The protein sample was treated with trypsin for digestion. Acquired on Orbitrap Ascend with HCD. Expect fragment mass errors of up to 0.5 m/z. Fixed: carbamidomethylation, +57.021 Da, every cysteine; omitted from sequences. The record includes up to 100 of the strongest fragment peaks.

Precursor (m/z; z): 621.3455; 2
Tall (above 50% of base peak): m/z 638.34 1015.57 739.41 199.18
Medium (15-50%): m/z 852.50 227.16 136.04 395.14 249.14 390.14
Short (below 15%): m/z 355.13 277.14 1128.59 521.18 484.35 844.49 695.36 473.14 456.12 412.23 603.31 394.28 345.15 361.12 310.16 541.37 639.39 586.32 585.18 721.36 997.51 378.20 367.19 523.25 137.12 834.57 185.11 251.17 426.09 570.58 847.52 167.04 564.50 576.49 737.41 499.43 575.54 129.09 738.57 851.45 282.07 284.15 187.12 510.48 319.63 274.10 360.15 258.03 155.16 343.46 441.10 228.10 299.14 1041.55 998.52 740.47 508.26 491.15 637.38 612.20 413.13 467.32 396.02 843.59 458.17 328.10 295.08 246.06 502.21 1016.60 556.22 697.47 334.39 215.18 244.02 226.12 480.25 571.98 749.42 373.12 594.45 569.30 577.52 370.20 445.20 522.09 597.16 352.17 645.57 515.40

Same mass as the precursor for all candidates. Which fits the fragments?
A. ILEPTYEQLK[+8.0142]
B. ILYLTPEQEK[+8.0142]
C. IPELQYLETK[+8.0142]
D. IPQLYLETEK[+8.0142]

B (ILYLTPEQEK[+8.0142]).

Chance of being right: 99%
Fragment matches:
| m/z | ion |
|---|---|
| 136.04 | imm. Y |
| 155.16 | y1 |
| 199.18 | a2 |
| 227.16 | b2 |
| 284.15 | y2 |
| 390.14 | b3 |
| 395.14 | y3-NH3 |
| 396.02 | y3-NH3 13C |
| 412.23 | y3 |
| 523.25 | y4-H2O |
| 541.37 | y4 |
| 586.32 | b5-H2O |
| 638.34 | y5 |
| 639.39 | y5 13C |
| 721.36 | y6-H2O |
| 739.41 | y6 |
| 740.47 | y6 13C |
| 852.50 | y7 |
| 997.51 | y8-H2O |
| 1015.57 | y8 |
| 1016.60 | y8 13C |
| 1128.59 | y9 |